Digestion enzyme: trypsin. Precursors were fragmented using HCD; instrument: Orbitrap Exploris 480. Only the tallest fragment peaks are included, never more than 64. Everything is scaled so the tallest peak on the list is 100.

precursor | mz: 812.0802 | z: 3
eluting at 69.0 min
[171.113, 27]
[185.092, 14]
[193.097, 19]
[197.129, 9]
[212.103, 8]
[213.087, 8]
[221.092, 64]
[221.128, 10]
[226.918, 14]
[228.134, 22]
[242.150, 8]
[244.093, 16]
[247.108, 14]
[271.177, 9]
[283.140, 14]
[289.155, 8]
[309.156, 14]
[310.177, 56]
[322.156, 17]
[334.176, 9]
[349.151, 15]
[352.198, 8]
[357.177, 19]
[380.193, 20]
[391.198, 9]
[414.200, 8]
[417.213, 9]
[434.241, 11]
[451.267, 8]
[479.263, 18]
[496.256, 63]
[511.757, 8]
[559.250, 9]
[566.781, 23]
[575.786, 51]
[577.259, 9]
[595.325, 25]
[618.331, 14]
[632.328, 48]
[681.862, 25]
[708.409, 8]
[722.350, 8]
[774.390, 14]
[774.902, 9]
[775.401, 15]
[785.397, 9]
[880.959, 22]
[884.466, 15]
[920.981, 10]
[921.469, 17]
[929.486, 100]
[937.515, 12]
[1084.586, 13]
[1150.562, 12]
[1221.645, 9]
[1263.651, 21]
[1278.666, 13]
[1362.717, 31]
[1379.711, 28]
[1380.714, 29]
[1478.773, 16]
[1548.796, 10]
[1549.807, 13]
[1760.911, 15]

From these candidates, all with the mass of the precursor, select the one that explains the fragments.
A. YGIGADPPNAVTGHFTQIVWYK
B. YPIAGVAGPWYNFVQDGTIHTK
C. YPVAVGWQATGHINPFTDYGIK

Answer: A

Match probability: 99%
Peak identities:
- 171.113: internal-GI
- 185.092: internal-DP-CO
- 193.097: a_2+
- 212.103: internal-PN
- 213.087: internal-DP
- 221.092: b_2+
- 228.134: internal-GIG
- 242.150: internal-QI
- 244.093: internal-GAD
- 283.140: internal-PNA
- 309.156: internal-PPN
- 310.177: y_2+
- 334.176: b_3+
- 357.177: internal-IGAD
- 380.193: internal-PPNA
- 391.198: b_4+
- 479.263: internal-PPNAV
- 496.256: y_3+
- 559.250: b_6-H2O+
- 577.259: b_6+
- 595.325: y_4+
- 708.409: y_5+
- 880.959: y_15++
- 920.981: y_16-NH3++
- 929.486: y_16++
- 937.515: y_7+
- 1084.586: y_8+
- 1221.645: y_9+
- 1278.666: y_10+
- 1379.711: y_11+
- 1380.714: y_11+ iso1
- 1478.773: y_12+
- 1549.807: y_13+
- 1760.911: y_15+